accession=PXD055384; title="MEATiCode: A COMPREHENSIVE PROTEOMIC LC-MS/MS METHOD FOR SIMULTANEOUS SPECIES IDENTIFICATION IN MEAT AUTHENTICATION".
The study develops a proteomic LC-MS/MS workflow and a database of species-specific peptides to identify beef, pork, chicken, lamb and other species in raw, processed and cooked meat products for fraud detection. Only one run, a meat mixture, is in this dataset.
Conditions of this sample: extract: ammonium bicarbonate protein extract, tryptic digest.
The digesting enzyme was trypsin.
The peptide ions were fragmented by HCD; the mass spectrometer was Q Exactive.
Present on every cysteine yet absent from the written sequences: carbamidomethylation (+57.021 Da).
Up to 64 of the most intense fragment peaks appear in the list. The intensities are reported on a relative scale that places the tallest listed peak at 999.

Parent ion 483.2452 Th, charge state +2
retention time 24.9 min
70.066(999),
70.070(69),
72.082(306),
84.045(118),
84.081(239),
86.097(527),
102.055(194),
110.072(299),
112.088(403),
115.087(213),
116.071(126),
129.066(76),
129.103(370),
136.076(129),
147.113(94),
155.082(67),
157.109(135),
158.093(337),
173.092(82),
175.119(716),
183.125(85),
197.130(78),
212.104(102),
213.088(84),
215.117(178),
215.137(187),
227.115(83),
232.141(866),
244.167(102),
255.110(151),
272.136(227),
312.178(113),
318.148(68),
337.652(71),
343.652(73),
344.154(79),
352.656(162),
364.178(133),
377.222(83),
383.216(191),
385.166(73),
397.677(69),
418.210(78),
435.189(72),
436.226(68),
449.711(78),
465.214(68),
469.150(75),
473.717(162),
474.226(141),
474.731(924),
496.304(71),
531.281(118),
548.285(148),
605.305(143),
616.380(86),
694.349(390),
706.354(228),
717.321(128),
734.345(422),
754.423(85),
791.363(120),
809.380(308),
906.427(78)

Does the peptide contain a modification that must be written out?
No reportable modification.

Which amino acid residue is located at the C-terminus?
Arginine, i.e. R.

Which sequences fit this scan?
RDYLGEGR (0.99)

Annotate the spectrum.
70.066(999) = ?,
70.070(69) = ?,
72.082(306) = ?,
84.045(118) = immonium E-H2O,
84.081(239) = ?,
86.097(527) = immonium L/I,
102.055(194) = immonium E,
110.072(299) = ?,
112.088(403) = immonium R-NH3,
115.087(213) = ?,
116.071(126) = ?,
129.066(76) = ?,
129.103(370) = ?,
136.076(129) = immonium Y,
147.113(94) = ?,
155.082(67) = ?,
157.109(135) = y1-H2O,
158.093(337) = y1-NH3,
173.092(82) = ?,
175.119(716) = y1,
183.125(85) = ?,
197.130(78) = ?,
212.104(102) = ?,
213.088(84) = ?,
215.117(178) = y2-NH3,
215.137(187) = ?,
227.115(83) = ?,
232.141(866) = y2,
244.167(102) = ?,
255.110(151) = b2-NH3,
272.136(227) = b2,
312.178(113) = ?,
318.148(68) = ?,
337.652(71) = ?,
343.652(73) = ?,
344.154(79) = y3-NH3,
352.656(162) = ?,
364.178(133) = ?,
377.222(83) = ?,
383.216(191) = ?,
385.166(73) = ?,
397.677(69) = ?,
418.210(78) = y4,
435.189(72) = ?,
436.226(68) = ?,
449.711(78) = ?,
465.214(68) = ?,
469.150(75) = ?,
473.717(162) = ?,
474.226(141) = ?,
474.731(924) = precursor-NH3++,
496.304(71) = ?,
531.281(118) = y5,
548.285(148) = b4,
605.305(143) = b5,
616.380(86) = ?,
694.349(390) = y6,
706.354(228) = a6,
717.321(128) = b6-NH3,
734.345(422) = b6,
754.423(85) = ?,
791.363(120) = b7,
809.380(308) = y7,
906.427(78) = ?

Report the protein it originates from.
Myozenin 3 (MYOZ3, A0A287AAV2, Sus scrofa), residues 178 to 185 (other genes whose proteins hold it: 8).

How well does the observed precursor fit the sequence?
The error is +3.3 ppm relative to the theoretical m/z of 483.2436.

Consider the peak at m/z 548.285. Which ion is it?
The ion at m/z 548.285 is b4, corresponding to the first 4 residues (RDYL), charge 1+.